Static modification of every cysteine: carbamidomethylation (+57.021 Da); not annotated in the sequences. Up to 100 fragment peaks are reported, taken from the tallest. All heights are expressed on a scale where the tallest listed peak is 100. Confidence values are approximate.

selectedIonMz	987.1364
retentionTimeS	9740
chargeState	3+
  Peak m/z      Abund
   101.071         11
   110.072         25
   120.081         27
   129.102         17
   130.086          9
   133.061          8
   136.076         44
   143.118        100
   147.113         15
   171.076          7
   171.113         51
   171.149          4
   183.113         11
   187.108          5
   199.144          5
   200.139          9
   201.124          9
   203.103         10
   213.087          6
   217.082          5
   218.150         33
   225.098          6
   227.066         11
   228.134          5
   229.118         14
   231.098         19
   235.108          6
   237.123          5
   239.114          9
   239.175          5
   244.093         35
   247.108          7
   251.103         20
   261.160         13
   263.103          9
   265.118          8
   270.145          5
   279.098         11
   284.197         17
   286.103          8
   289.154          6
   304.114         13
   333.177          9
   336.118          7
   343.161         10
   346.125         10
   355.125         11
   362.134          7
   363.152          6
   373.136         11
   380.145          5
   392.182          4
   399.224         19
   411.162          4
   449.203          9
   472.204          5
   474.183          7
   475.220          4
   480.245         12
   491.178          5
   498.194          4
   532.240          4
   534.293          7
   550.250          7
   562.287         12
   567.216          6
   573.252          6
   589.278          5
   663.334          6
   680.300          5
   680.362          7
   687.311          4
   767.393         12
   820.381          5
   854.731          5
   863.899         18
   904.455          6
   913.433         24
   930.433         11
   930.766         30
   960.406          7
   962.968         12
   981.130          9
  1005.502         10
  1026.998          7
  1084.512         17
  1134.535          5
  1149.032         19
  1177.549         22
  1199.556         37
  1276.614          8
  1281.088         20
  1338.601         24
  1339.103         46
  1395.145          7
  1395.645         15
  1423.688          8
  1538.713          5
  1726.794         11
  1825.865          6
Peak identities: 143.118 (a(2)+); 171.113 (b(2)+); 1339.103 (y(24)++ M+1); 136.076 (imm. Y); 1199.556 (y(22)++); 244.093 (int. DQ); 218.150 (y(2)+); 930.766 (y(25)+++ M+1); 120.081 (imm. F); 110.072 (imm. H); 913.433 (y(17)++); 1338.601 (y(24)++); 1177.549 (y(11)+); 251.103 (int. DY-CO); 1281.088 (y(23)++); 399.224 (b(4)+); 1149.032 (y(21)++); 231.098 (int. TE); 863.899 (y(16)++); 1084.512 (y(20)++); 129.102 (y(1)-H2O+); 284.197 (b(3)+); 147.113 (y(1)+); 1395.645 (y(25)++ M+1); 229.118 (int. LD); 261.160 (int. IF); 304.114 (int. STD); 562.287 (b(5)+); 767.393 (y(7)+); 480.245 (y(4)+); 962.968 (y(18)++); 373.136 (int. EDQ); 279.098 (int. DY); 1726.794 (y(16)+); 355.125 (int. EDQ-H2O); 930.433 (y(25)+++); 101.071 (imm. Q); 343.161 (int. DQV); 346.125 (int. TED); 203.103 (int. TE-CO); 1005.502 (y(9)+); 200.139 (y(2)-H2O+); 239.114 (int. TH); 981.130 (precursor-H2O+++); 130.086 (y(1)-NH3+); 333.177 (y(3)+); 201.124 (y(2)-NH3+); 263.103 (int. DF); 286.103 (int. STD-H2O); 1423.688 (y(13)+); 1276.614 (y(12)+); 265.118 (int. YT); 362.134 (int. DYT-H2O); 534.293 (a(5)+); 680.362 (y(6)+); 1395.145 (y(25)++); 474.183 (int. TEDQ); 247.108 (int. YT-H2O); 1026.998 (y(19)++); 225.098 (int. HS); 663.334 (b(6)+); 235.108 (int. DF-CO); 904.455 (y(8)+); 1825.865 (y(17)+); 213.087 (int. TE-H2O); 380.145 (int. DYT); 1538.713 (y(14)+); 237.123 (int. YT-CO); 187.108 (int. VS); 217.082 (int. TD); 472.204 (int. EDQV); 589.278 (y(11)++); 1134.535 (b(10)+); 228.134 (int. QV); 199.144 (int. VV); 820.381 (y(15)++); 392.182 (int. LDY); 171.149 (int. VV-CO); 411.162 (int. GDTH)
Assignment: GILDYTEDQVVSTDFVGDTHSSIFDAK
Assignment confidence: 0.99
Not ruled out: none close
Mods: none
Elemental formula: C130H195N31O48
Monoisotopic mass: 2958.3771 Da
Matched intensity: 90%
Backbone bonds with an ion: 23 of 26
Protein match: Glyceraldehyde-3-phosphate dehydrogenase (Bm4971, A0A4E9FA01)
Residues: 277-303
Taxon: Brugia malayi
Measured neutral mass: 2958.387 Da
Residues the ladder does not order: G1-I2, G17-D18, S22-I23

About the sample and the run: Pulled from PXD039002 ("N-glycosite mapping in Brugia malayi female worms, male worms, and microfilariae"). This one is from Brugia malayi. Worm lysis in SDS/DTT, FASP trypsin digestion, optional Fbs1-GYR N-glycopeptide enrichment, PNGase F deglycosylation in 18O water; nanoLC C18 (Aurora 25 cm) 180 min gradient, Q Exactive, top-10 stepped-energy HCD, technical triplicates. Protein cleavage by trypsin. Spectra were acquired on Q Exactive.